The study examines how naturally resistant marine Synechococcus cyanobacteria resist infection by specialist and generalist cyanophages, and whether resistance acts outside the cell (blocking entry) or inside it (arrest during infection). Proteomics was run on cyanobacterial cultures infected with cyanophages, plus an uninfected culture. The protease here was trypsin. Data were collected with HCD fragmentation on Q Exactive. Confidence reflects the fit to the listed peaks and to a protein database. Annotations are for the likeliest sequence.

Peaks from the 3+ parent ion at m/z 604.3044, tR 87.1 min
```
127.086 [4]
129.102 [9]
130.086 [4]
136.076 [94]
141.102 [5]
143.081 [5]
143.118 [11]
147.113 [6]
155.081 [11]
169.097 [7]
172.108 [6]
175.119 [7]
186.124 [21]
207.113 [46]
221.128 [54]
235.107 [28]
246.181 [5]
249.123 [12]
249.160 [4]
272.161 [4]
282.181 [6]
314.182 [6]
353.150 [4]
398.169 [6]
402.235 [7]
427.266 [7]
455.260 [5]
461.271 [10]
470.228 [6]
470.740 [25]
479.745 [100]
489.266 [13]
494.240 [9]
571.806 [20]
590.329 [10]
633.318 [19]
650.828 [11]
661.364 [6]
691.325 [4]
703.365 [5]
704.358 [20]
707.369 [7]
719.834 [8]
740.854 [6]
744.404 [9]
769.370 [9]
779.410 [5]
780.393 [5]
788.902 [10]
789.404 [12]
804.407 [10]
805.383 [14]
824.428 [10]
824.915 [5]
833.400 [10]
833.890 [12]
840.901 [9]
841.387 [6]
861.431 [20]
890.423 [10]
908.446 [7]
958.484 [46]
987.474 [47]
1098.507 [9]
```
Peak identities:
mz,ion
147.113,y_1+
246.181,y_2+
461.271,y_4+
633.318,y_6+
704.358,y_7+
833.400,y_8+
890.423,y_9+
987.474,y_10+
494.240,y_10++
650.828,y_12++
707.369,y_13++
788.902,y_14++
235.107,b_2+
398.169,b_3+
824.428,b_6+
129.102,y_1-H2O+
130.086,y_1-NH3+
1098.507,y_11-NH3+
780.393,y_14-NH3++
207.113,a_2+
427.266,internal-LK[Carbamidomethyl]Q
590.329,internal-YLK[Carbamidomethyl]Q
136.076,Y immonium
789.404,y_14++ isotope
Ranking:
  YAYLK[Carbamidomethyl]QPGEAGDSQVK [75%]
Measured neutral mass: 1809.891 Da